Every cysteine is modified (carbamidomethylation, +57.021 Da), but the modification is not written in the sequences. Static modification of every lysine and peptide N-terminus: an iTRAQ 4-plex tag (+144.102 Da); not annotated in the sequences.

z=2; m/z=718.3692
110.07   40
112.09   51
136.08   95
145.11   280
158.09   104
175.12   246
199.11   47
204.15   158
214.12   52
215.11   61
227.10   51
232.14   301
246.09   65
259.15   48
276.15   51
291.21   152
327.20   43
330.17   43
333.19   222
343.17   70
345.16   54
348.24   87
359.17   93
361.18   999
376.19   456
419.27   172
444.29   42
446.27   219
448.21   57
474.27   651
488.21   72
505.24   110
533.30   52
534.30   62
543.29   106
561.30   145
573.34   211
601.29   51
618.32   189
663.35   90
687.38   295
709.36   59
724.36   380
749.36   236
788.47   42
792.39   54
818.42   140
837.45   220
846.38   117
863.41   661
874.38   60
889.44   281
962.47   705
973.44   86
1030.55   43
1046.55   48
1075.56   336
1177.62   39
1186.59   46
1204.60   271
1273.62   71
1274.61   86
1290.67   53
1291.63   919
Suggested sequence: SEIVNMLEGSGR
Reliability: 0.99
Alternative assignments: none in contention
Chemical formula: C56[13C]3H102N17[15N]O21S
Monoisotopic mass: 1434.7259 Da
Precursor error: -1.4 ppm
Share of listed intensity explained: 67%
From protein: Ankyrin-1 (Ank1, Q02357)
Location: 1473-1484
Taxon: Mus musculus
Neutral mass: 1434.724 Da
Fragment assignments: 112.09: immonium R-NH3 | 145.11: cleaved tag | 158.09: y1-NH3+ | 175.12: y1+ | 204.15: a1+ | 214.12: internal VN | 215.11: y2-NH3+ | 232.14: b1+ | 246.09: internal NM | 327.20: internal IVN | 333.19: a2+ | 343.17: b2-H2O+ | 345.16: internal VNM | 359.17: y4-NH3+ | 361.18: b2+ | 376.19: y4+ | 446.27: a3+ | 474.27: b3+ | 488.21: y5-NH3+ | 505.24: y5+ | 573.34: b4+ | 601.29: y6-NH3+ | 618.32: y6+ | 687.38: b5+ | 709.36: prec-H2O++ | 749.36: y7+ | 818.42: b6+ | 846.38: y8-NH3+ | 863.41: y8+ | 962.47: y9+ | 1075.56: y10+ | 1186.59: b10-H2O+ | 1204.60: b10+

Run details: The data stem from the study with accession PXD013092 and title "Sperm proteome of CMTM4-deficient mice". The sample originates from Mus musculus. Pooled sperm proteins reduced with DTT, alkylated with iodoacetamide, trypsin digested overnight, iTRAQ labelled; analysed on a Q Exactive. Sample conditions: material: sperm; itraq mix: Cmtm4 knockout and wild type. Enzyme used for proteolysis: trypsin. Acquisition was done on Q Exactive.